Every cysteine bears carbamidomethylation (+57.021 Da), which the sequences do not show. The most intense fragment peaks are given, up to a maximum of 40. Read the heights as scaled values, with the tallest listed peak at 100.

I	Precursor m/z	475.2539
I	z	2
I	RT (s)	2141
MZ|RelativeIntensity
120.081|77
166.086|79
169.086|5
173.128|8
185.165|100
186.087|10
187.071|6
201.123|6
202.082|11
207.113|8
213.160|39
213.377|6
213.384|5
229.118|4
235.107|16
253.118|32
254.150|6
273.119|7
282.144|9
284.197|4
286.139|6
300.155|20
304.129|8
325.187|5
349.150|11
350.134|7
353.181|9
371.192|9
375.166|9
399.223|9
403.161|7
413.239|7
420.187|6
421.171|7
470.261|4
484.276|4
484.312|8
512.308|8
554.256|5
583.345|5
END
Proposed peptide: LVEGLANSF - 0.99
PTMs: none; Elemental formula: C43H68N10O14; Calculated mass: 948.4916 Da; Intensity explained: 83%; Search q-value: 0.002; Precursor neutral mass: 948.493 Da; Residues the ladder does not order: L1-V2, E3-G4
What each peak is: 185.17: a2; 166.09: y1; 120.08: imm(F); 213.16: b2; 253.12: y2; 300.16: internal EGL; 235.11: y2-18; 202.08: internal NS; 349.15: y3-18; 186.09: internal AN; 282.14: internal EGL-18; 371.19: internal EGLA; 399.22: b4; 512.31: b5; 484.31: a5; 350.13: y3-17; 421.17: y4-17; 273.12: internal ANS; 187.07: internal EG; 420.19: y4-18; 201.12: internal VE-28; 286.14: internal VEG; 583.35: b6; 229.12: internal VE

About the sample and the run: The sample is from Legionella pneumophila. Cleavage enzyme: trypsin. Fragmentation: HCD; instrument: Q Exactive.